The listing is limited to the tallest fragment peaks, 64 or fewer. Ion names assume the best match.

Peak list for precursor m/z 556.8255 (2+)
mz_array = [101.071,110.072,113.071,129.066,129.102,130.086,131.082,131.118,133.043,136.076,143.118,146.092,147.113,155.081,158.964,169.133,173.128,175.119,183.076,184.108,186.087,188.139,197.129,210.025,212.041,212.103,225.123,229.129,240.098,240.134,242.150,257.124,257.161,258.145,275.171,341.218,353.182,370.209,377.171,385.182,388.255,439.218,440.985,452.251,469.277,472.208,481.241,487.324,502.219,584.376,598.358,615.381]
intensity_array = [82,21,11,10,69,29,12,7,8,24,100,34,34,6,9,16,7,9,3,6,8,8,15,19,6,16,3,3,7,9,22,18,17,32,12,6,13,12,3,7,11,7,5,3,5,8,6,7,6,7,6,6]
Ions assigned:
y1: 147.113
y2: 275.171
y3: 388.255
y4: 487.324
y5: 615.381
b1: 129.066
b2: 257.124
b3: 385.182
y1-H2O: 129.102
y1-NH3: 130.086
y2-H2O: 257.161
y2-NH3: 258.145
y5-NH3: 598.358
b2-NH3: 240.098
b4-NH3: 481.241
a1: 101.071
a2: 229.129
int IQV: 341.218
int QQI: 370.209
int QIQV: 469.277
ID: [+57.0215]-AQQIQVLQK
ID confidence: 0.85
Not ruled out: none in contention
Mods: carbamidomethylation on the N-terminus
Molecular formula: C48H85N15O15
Theoretical neutral mass: 1111.6350 Da
Matched intensity: 47%
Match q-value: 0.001
Protein: Fibrinogen alpha chain (Fga, P06399)
Position in protein: 150-158
Organism: Rattus norvegicus
Observed mass: 1111.636 Da
Residues the ladder does not order: none

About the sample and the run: Species of origin: Rattus norvegicus. Digestion: trypsin.